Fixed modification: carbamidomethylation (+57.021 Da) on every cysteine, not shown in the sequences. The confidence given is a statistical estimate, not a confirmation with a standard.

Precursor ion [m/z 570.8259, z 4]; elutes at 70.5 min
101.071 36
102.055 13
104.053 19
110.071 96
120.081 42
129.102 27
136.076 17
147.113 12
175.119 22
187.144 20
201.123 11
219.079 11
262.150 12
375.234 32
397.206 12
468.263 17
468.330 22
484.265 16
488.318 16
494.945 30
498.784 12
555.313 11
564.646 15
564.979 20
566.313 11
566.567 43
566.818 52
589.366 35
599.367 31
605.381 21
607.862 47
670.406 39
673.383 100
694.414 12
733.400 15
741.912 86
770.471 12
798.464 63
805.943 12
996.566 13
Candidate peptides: {"VRLVMAQHMIRDIQTLLSR": "99%"}
Modifications: none; Elemental formula: C98H174N32O26S2; Share of listed intensity explained: 83%; Taxon: Homo sapiens
Peaks accounted for: imm. Q at 101.071; imm. M at 104.053; imm. H at 110.071; b2-17^2 at 120.081; y1 at 175.119; internal LS at 201.123; y2 at 262.150; y3 at 375.234; b8^2 at 468.263; b4 at 468.330; b12^3 at 484.265; y4 at 488.318; y12^3 at 494.945; b14^3 at 564.646; b14^3 isotope at 564.979; prec-17^4 at 566.567; prec-17^4 isotope at 566.818; y5 at 589.366; b5 at 599.367; y10^2 at 607.862; b6 at 670.406; y11^2 at 673.383; y12-17^2 at 733.400; y12^2 at 741.912; a7 at 770.471; b7 at 798.464; y13^2 at 805.943

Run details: The sample originates from Homo sapiens. Conditions of this sample: material: ejaculated spermatozoa. Enzymatic digestion was performed using trypsin. Precursors were fragmented using HCD.